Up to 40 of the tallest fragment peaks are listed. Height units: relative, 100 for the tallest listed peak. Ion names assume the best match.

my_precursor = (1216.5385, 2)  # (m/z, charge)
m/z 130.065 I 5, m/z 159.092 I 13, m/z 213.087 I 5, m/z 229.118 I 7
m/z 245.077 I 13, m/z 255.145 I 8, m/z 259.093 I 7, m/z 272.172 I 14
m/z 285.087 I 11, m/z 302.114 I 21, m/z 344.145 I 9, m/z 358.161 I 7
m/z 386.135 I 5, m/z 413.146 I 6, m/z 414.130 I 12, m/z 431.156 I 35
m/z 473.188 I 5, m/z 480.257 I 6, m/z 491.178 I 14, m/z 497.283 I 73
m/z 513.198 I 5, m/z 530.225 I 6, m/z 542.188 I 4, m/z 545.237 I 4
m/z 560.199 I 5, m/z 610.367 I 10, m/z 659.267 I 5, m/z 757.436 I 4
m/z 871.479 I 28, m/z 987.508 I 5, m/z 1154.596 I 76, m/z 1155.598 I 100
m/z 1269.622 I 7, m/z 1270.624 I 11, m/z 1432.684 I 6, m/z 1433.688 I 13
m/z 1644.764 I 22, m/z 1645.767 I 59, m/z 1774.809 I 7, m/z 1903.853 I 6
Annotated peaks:
* 1155.60 = y10 isotope
* 1154.60 = y10
* 497.28 = y4
* 431.16 = b3
* 871.48 = y7
* 1644.76 = y14
* 302.11 = b2
* 491.18 = PDYD internal
* 272.17 = y2
* 159.09 = imm(W)
* 245.08 = DE internal
* 1270.62 = y11 isotope
* 610.37 = y5
* 344.15 = DEV internal
* 255.15 = y2-NH3
* 259.09 = EE internal
* 229.12 = EV internal
* 1269.62 = y11
* 358.16 = EVE internal
* 530.23 = b4
* 480.26 = y4-NH3
* 413.15 = b3-H2O
* 1432.68 = y12
* 473.19 = DEVE internal
* 659.27 = b5
* 213.09 = PD internal
* 757.44 = y6
* 545.24 = PADNF internal
Interpretation: WDEVEEPDYDPADNFIPQPR
Confidence: 99%
PTMs: none; Elemental formula: C109H150N26O38; Calculated monoisotopic mass: 2431.0604 Da; Bonds covered: 13 of 19; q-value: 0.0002

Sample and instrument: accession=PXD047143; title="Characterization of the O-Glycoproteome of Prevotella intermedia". organism=Prevotella intermedia ATCC 25611 = DSM 20706. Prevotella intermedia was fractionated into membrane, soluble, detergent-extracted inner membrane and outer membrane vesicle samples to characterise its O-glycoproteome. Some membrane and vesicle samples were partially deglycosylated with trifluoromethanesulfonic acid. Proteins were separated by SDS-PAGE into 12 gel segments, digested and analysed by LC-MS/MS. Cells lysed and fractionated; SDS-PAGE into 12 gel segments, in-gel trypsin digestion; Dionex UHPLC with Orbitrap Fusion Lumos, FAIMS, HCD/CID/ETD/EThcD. Conditions of this sample: strain: ATCC 25611. Proteolysis: trypsin. Instrument: Orbitrap Fusion Lumos; fragmentation: HCD.